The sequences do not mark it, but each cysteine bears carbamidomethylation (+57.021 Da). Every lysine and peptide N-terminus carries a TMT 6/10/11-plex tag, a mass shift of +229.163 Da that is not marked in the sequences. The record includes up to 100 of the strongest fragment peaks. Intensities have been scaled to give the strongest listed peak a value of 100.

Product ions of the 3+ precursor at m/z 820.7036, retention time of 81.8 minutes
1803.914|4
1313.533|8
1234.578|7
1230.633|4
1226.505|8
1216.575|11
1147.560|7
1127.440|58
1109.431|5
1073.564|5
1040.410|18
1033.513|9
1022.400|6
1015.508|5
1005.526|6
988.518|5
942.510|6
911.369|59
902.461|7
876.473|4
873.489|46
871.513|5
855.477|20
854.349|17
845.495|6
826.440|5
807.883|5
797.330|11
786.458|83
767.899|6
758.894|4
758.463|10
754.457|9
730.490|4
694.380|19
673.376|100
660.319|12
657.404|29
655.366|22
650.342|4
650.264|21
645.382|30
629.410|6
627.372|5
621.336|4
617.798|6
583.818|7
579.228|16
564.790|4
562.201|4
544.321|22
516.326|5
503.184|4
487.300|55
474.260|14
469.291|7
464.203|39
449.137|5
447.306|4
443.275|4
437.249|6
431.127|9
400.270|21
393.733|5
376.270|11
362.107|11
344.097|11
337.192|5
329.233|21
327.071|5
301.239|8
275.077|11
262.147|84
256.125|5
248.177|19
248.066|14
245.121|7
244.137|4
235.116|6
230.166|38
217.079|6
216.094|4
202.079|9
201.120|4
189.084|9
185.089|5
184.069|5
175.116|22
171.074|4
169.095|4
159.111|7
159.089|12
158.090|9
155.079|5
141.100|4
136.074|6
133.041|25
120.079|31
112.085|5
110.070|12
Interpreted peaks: 175.116 (y1) | 262.147 (y2) | 464.203 (y4) | 579.228 (y5) | 650.264 (y6) | 797.330 (y7) | 854.349 (y8) | 911.369 (y9) | 1040.410 (y10) | 1127.440 (y11) | 1226.505 (y12) | 1313.533 (y13) | 329.233 (b1) | 400.270 (b2) | 487.300 (b3) | 673.376 (b4) | 786.458 (b5) | 873.489 (b6) | 1033.513 (b7) | 1147.560 (b8) | 1234.578 (b9) | 158.090 (y1-NH3) | 244.137 (y2-H2O) | 245.121 (y2-NH3) | 562.201 (y5-NH3) | 1022.400 (y10-H2O) | 1109.431 (y11-H2O) | 469.291 (b3-H2O) | 655.366 (b4-H2O) | 855.477 (b6-H2O) | 1015.508 (b7-H2O) | 1216.575 (b9-H2O) | 301.239 (a1) | 645.382 (a4) | 758.463 (a5) | 845.495 (a6) | 1005.526 (a7) | 184.069 (internal NS-H2O) | 189.084 (internal SE-CO) | 201.120 (internal LS) | 202.079 (internal NS) | 217.079 (internal SE) | 248.066 (internal SC) | 275.077 (internal CN) | 344.097 (internal SCN-H2O) | 362.107 (internal SCN) | 449.137 (internal SCNS) | 112.085 (imm. R-NH3) | 120.079 (imm. F) | 133.041 (imm. C(cam)) | 159.089 (imm. W) | 230.166 (whole tag)
Hits:
  VASWLSCNSVSEGGFADSDSR [99%]
PTMs: only the fixed ones
Calculated monoisotopic mass: 2459.1226 Da
Share of listed intensity explained: 76%
Bonds covered: 19 of 20
Taxon: Mus musculus
Precursor neutral mass: 2459.089 Da

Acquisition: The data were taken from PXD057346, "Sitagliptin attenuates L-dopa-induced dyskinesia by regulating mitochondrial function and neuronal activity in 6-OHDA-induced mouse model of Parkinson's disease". Source organism: Mus musculus. Conditions of this sample: run type: fraction series; material: striatum; mixed conditions: vehicle + L-dopa and sitagliptin + L-dopa; fraction: fraction 01. Digestion: trypsin. Measured on Orbitrap Exploris 240 (HCD).